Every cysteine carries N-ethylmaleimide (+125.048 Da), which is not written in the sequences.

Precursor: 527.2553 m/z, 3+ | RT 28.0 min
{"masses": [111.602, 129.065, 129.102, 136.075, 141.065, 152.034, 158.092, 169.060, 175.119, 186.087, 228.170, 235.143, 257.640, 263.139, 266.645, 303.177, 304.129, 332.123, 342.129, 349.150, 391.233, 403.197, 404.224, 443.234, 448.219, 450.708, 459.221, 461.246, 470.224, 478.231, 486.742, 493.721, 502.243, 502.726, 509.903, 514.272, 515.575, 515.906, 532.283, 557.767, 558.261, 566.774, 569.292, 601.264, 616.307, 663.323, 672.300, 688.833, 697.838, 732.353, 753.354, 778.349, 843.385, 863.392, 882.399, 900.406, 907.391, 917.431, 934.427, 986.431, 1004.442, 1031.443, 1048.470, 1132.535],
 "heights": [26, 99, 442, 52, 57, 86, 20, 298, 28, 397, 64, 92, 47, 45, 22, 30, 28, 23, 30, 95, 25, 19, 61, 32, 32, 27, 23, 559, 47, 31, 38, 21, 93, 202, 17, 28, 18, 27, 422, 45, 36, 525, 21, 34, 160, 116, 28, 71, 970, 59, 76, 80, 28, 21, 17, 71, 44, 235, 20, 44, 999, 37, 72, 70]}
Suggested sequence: GQYVKPEDMAGTQR, 0.99
Modified residues: none
Molecular formula: C66H106N20O23S
Monoisotopic mass: 1578.7460 Da
Matched intensity: 85%
Bond coverage: 12 of 13
Order taken from the database: G1-Q2
Fragment matches: 175.119: y1; 303.177: y2; 404.224: y3; 461.246: y4; 532.283: y5; 266.645: y5 2+; 663.323: y6; 778.349: y7; 907.391: y8; 1004.442: y9; 502.726: y9 2+; 1132.535: y10; 566.774: y10 2+; 616.307: y11 2+; 697.838: y12 2+; 186.087: b2; 349.150: b3; 448.219: b4; 917.431: b8; 459.221: b8 2+; 1048.470: b9; 443.234: y4-H2O; 514.272: y5-H2O; 257.640: y5-H2O 2+; 986.431: y9-H2O; 493.721: y9-H2O 2+; 557.767: y10-H2O 2+; 558.261: y10-NH3 2+; 688.833: y12-H2O 2+; 753.354: y13-NH3 2+; 169.060: b2-NH3; 332.123: b3-NH3; 900.406: b8-NH3; 450.708: b8-NH3 2+; 1031.443: b9-NH3; 158.092: a2; 129.065: int AG; 228.170: int VK; 235.143: int YV-CO; 263.139: int YV; 342.129: int PED; 391.233: int YVK; 470.224: int KPED; 136.075: Y immonium

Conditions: Organisms in this study: Yarrowia lipolytica and Rhodotorula toruloides. Sample conditions: strain: IFO0880; material: cells; method: label-free data-dependent acquisition, Orbitrap Fusion Lumos. The enzyme used for digestion was trypsin. Fragmentation was carried out by HCD.